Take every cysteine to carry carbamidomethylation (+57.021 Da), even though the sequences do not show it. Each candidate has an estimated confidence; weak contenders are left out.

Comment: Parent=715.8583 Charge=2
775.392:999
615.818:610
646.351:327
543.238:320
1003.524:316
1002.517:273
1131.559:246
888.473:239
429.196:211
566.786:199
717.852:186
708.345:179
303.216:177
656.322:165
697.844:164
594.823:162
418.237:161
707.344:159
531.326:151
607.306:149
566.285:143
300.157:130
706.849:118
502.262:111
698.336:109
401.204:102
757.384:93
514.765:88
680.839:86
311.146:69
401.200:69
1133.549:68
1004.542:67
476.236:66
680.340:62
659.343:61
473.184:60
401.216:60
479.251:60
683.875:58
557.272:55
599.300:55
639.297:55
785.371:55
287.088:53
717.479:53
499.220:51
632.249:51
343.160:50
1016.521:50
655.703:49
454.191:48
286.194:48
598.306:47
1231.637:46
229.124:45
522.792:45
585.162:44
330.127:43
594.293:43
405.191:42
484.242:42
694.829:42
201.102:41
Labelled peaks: y2 +KR at 303.216 | y3 +D at 418.237 | y4 +I at 531.326 | y5 +D at 646.351 | y6 +E at 775.392 | y7 +I at 888.473 | y8 +N at 1002.517 | y9 +E at 1131.559 | y9++ at 566.285 | y10++ +V at 615.818 | y11++ +E at 680.340 | b3 +AEV at 300.157 | b4 +E at 429.196 | b5 +N at 543.238 | b6 +I at 656.322 | b7 +E at 785.371 | y3-NH3 at 401.216 | y6-H2O at 757.384 | y9-H2O++ at 557.272 | y10-NH3++ at 607.306 | b6-NH3 at 639.297 | a4 at 401.204 | prec-H2O++ at 706.849 | prec-NH3++ at 707.344 | internal VEN at 343.160 | internal EDID at 473.184 | y9++ M+1 at 566.786 | y11++ M+1 at 680.839 | y8 M+1 at 1003.524
Sequence: AEVENIEDIDKR, confident
Chemical formula: C59H99N17O24 | Monoisotopic mass: 1429.7049 Da | Matched intensity: 70% | Protein match: Protein translocase subunit SecA (secA, A0A444W406) | Protein positions: 72-83

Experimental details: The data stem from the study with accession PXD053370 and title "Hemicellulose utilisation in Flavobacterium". Material from Flavobacterium sp. F52 was analysed. Experimental condition: material: whole cells; medium: minimal A medium with glucose. Proteolytic enzyme: trypsin. The measurements were made on Orbitrap Fusion.